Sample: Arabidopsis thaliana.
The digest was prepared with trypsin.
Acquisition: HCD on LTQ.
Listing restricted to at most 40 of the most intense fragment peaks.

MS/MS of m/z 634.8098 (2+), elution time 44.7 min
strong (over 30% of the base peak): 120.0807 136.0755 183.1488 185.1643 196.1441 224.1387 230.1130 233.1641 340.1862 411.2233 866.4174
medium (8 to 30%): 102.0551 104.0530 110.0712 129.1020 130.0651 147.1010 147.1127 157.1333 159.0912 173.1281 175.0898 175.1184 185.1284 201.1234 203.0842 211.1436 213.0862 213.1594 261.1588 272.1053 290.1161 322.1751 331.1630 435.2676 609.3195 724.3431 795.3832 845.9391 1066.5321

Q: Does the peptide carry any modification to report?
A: No, none.

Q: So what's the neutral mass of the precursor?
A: Result 1267.605 Da; calc: (m/z − 1.00728) × 2.

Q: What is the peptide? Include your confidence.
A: {"MASLAADMFVGR": "99%"}

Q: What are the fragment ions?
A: y(1) (175.1184); y(5) (609.3195); y(6) (724.3431); y(7) (795.3832); y(8) (866.4174); y(10) (1066.5321); b(2) (203.0842); b(3) (290.1161); b(3)-H2O (272.1053); a(2) (175.0898); imm. M (104.0530); imm. F (120.0807)

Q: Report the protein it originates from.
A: Exocyst complex component EXO84B (EXO84B, Q9LTB0), residues 601 to 612; number of other genes with the same peptide: 3.

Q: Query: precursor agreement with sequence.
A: Expected m/z 634.8099; deviation -0.2 ppm.

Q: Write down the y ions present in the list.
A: y1, y5, y6, y7, y8 and y10.